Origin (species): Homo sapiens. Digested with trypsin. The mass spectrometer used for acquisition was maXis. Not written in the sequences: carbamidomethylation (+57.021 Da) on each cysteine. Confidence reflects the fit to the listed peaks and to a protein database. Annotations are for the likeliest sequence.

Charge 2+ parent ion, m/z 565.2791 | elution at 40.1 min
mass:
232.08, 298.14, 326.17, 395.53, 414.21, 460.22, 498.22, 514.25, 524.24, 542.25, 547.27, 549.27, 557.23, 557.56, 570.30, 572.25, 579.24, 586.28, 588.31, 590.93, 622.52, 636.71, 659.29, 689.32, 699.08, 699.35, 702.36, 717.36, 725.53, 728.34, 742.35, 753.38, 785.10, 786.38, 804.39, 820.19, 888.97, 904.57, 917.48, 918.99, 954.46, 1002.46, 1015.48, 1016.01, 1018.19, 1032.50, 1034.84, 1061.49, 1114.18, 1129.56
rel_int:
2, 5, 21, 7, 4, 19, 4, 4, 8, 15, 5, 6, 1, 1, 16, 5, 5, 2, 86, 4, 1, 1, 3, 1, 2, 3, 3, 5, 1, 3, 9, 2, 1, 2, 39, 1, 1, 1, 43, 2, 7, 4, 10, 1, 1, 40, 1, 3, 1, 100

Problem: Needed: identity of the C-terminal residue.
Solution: Lysine [K].

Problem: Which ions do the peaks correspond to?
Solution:
- 326.17: b3
- 514.25: a5
- 524.24: b5-H2O
- 542.25: b5
- 570.30: y5-H2O
- 588.31: y5
- 699.35: y6-H2O
- 717.36: y6
- 786.38: y7-H2O
- 804.39: y7
- 917.48: y8
- 1015.48: y9-NH3
- 1032.50: y9

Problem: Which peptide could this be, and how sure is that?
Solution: PDISEPGTWK (prob. 0.99)